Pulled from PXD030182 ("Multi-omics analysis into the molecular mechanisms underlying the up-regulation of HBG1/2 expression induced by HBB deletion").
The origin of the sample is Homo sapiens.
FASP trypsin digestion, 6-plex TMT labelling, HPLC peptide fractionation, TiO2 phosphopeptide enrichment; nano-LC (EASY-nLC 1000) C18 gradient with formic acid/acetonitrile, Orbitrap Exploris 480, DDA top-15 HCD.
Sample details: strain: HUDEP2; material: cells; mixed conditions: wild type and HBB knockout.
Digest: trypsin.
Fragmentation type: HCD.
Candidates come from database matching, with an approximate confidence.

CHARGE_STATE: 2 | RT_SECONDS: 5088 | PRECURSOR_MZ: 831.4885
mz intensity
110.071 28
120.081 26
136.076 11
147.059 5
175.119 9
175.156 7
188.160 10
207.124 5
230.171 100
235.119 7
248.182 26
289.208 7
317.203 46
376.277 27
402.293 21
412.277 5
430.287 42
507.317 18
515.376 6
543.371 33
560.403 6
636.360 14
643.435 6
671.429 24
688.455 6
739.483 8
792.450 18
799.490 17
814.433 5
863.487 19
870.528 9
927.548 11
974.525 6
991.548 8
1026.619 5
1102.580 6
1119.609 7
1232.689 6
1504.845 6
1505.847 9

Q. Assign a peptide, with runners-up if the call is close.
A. (+229.16)-SILQQAGVEMK(+229.16) (confidence 0.99)

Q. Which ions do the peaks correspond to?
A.
y(1) 376.28
y(2) 507.32
y(3) 636.36
y(5) 792.45
y(6) 863.49
y(7) 991.55
y(8) 1119.61
y(9) 1232.69
b(1) 317.20
b(2) 430.29
b(3) 543.37
b(4) 671.43
b(5) 799.49
b(6) 870.53
b(7) 927.55
b(8) 1026.62
y(7)-NH3 974.53
y(8)-NH3 1102.58
b(2)-H2O 412.28
a(1) 289.21
a(2) 402.29
a(3) 515.38
a(4) 643.44
intact tag 230.17